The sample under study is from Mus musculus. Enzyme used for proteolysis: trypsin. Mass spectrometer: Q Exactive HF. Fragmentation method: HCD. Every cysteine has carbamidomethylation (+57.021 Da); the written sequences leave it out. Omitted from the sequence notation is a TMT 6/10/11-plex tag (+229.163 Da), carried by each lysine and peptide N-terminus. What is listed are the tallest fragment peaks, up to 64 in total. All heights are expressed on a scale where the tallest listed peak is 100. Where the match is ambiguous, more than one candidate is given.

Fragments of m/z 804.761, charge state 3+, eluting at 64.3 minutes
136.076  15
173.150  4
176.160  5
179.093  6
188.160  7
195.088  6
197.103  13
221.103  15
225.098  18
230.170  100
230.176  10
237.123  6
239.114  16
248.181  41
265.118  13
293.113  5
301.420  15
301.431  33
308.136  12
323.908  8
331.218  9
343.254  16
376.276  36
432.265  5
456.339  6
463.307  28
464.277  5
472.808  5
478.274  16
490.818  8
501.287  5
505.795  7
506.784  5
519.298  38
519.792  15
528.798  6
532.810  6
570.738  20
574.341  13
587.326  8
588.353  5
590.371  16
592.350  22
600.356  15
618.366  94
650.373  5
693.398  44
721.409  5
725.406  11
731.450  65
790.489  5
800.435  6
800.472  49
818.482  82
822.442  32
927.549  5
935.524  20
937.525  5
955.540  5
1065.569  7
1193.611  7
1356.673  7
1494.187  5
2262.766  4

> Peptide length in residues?
The peptide is 17 residues long.

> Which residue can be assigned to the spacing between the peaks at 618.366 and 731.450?
Gap of 113.084 observed, consistent with residue mass 113.084 for leucine or isoleucine (L/I).

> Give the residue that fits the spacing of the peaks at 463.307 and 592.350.
The gap amounts to 129.043; the matching residue is glutamate (E) at residue mass 129.043.

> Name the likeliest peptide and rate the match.
TTSVISHTYEEIETESK [99%]

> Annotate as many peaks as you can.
[(136.076, "immonium Y"), (197.103, "SH-CO internal"), (221.103, "HT-H2O internal"), (225.098, "SH internal"), (230.170, "tag ion"), (237.123, "TY-CO internal"), (239.114, "HT internal"), (265.118, "TY internal"), (293.113, "YE internal"), (331.218, "b1"), (376.276, "y1"), (432.265, "b2"), (463.307, "y2"), (478.274, "b7²⁺"), (501.287, "b3-H2O"), (519.298, "b3"), (519.792, "b8-H2O²⁺"), (528.798, "b8²⁺"), (574.341, "y3-H2O"), (590.371, "a4"), (592.350, "y3"), (600.356, "b4-H2O"), (618.366, "b4"), (693.398, "y4"), (731.450, "b5"), (790.489, "a6"), (800.472, "b6-H2O"), (818.482, "b6"), (822.442, "y5"), (927.549, "a7"), (935.524, "y6"), (937.525, "b7-H2O"), (955.540, "b7"), (1193.611, "y8"), (1356.673, "y9")]

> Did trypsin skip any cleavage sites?
Count: 0.

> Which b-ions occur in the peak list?
b1, b2, b3, b4, b5, b6, b7 and b8.

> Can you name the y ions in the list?
y1, y2, y3, y4, y5, y6, y8 and y9.

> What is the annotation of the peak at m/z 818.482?
m/z: 818.482 | Ion: b6 | Description: the first 6 residues (TTSVIS), charge 1+